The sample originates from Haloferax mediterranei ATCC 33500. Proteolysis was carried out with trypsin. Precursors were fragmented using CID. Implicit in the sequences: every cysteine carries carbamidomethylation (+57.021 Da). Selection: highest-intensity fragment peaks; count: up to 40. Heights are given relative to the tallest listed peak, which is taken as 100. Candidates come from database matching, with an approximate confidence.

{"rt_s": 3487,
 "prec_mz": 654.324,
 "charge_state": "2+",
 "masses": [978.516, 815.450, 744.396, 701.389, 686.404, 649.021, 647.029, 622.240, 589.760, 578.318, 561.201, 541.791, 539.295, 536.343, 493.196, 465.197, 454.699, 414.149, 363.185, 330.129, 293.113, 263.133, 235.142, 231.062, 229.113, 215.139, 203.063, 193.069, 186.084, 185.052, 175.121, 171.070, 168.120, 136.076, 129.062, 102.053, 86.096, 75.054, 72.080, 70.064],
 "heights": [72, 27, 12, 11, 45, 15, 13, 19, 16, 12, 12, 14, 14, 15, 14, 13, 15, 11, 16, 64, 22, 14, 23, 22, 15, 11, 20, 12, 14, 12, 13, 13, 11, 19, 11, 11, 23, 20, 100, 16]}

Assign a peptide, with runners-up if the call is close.
DDVYEPLLSEK
Match confidence: 99%
Lower-ranked matches: -

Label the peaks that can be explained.
immonium P	70.064
immonium V	72.080
immonium L/I	86.096
immonium Y	136.076
a(2)+	203.063
b(2)+	231.062
internal-YE	293.113
b(3)+	330.129
y(3)+	363.185
a(4)+	465.197
b(4)+	493.196
y(9)++	539.295
b(5)+	622.240
y(6)+	686.404
y(7)+	815.450
y(8)+	978.516

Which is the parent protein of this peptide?
glycine dehydrogenase (aminomethyl-transferring) (gcvP, I3R782), residues 11 to 21.

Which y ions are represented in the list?
y3, y6, y7, y8 and y9.

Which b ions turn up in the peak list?
b2, b3, b4 and b5.